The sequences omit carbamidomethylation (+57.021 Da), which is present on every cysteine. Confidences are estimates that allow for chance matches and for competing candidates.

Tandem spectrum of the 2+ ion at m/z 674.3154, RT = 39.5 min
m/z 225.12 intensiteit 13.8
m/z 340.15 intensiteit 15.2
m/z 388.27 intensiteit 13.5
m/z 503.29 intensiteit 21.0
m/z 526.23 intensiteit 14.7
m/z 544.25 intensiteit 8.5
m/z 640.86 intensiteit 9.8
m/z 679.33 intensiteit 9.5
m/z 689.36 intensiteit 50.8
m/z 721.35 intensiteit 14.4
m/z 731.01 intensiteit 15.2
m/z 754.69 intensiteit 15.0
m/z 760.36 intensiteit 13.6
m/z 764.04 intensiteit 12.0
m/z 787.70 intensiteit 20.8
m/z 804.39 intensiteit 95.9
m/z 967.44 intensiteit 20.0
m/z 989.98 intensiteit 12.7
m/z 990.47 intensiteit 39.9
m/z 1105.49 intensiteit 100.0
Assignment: ELDWDWDQLK
How sure: 90%
Not ruled out: none
PTMs: none; Formula: C62H86N14O20; Backbone bonds with an ion: 4 of 9; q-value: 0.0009; Neutral mass: 1346.616 Da; Order not shown by the fragments: E1-L2, W6-K10
Assigned peaks:
m/z 225.12 intensiteit 13.8 <b2-H2O>
m/z 340.15 intensiteit 15.2 <b3-H2O>
m/z 388.27 intensiteit 13.5 <?>
m/z 503.29 intensiteit 21.0 <?>
m/z 526.23 intensiteit 14.7 <b4-H2O>
m/z 544.25 intensiteit 8.5 <b4>
m/z 640.86 intensiteit 9.8 <?>
m/z 679.33 intensiteit 9.5 <?>
m/z 689.36 intensiteit 50.8 <y5>
m/z 721.35 intensiteit 14.4 <?>
m/z 731.01 intensiteit 15.2 <?>
m/z 754.69 intensiteit 15.0 <?>
m/z 760.36 intensiteit 13.6 <?>
m/z 764.04 intensiteit 12.0 <?>
m/z 787.70 intensiteit 20.8 <?>
m/z 804.39 intensiteit 95.9 <y6>
m/z 967.44 intensiteit 20.0 <?>
m/z 989.98 intensiteit 12.7 <?>
m/z 990.47 intensiteit 39.9 <y7>
m/z 1105.49 intensiteit 100.0 <y8>

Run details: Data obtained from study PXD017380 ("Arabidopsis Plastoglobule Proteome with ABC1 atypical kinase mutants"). Organism: Arabidopsis thaliana. Recorded for this sample: strain: Col-0; time: 2.5 weeks growth; medium: soil, 16 hour photoperiod. Proteolytic enzyme: trypsin. MS used: Q Exactive.